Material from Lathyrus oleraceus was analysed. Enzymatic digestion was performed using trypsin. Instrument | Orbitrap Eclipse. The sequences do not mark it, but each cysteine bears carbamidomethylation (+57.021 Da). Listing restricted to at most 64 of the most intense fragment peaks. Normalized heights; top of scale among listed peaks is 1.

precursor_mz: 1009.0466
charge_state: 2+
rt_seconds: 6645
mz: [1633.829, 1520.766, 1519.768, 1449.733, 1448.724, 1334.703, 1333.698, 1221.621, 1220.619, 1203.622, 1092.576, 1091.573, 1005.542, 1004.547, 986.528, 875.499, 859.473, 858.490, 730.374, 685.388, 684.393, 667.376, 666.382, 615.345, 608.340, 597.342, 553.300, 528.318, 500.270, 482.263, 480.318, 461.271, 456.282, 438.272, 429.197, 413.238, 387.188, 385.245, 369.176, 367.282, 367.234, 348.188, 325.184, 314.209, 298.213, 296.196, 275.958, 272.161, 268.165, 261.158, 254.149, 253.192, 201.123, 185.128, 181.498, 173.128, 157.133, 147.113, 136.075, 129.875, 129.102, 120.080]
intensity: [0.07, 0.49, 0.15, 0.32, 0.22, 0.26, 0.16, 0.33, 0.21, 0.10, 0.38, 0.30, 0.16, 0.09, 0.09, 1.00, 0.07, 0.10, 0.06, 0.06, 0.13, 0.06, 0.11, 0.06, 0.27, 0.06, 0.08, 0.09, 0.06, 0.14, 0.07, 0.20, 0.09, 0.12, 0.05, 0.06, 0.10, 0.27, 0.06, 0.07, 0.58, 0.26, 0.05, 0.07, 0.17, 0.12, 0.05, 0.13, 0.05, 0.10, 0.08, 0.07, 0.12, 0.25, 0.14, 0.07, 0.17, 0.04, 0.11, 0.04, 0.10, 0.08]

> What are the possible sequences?
IALSIADLESEPGLFLSNK [0.99]

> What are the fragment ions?
m/z 120.080: imm F
m/z 129.102: y1-H2O
m/z 147.113: y1
m/z 157.133: a2
m/z 173.128: LS-CO internal
m/z 185.128: b2
m/z 201.123: LS internal
m/z 254.149: ALS-H2O internal
m/z 261.158: y2
m/z 268.165: PGL internal
m/z 272.161: ALS internal
m/z 296.196: LSI-H2O internal
m/z 298.213: b3
m/z 314.209: LSI internal
m/z 348.188: y3
m/z 367.234: b4-H2O
m/z 385.245: b4
m/z 387.188: SIAD internal
m/z 413.238: IADL internal
m/z 429.197: ADLE internal
m/z 461.271: y4
m/z 480.318: b5-H2O
m/z 528.318: PGLFL internal
m/z 608.340: y5
m/z 666.382: b7-H2O
m/z 684.393: b7
m/z 875.499: y8
m/z 986.528: y9-H2O
m/z 1004.547: y9
m/z 1091.573: y10
m/z 1092.576: y10 13C
m/z 1220.619: y11
m/z 1333.698: y12
m/z 1334.703: y12 13C
m/z 1448.724: y13
m/z 1449.733: y13 13C
m/z 1519.768: y14

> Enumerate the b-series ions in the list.
b2, b3, b4 and b7.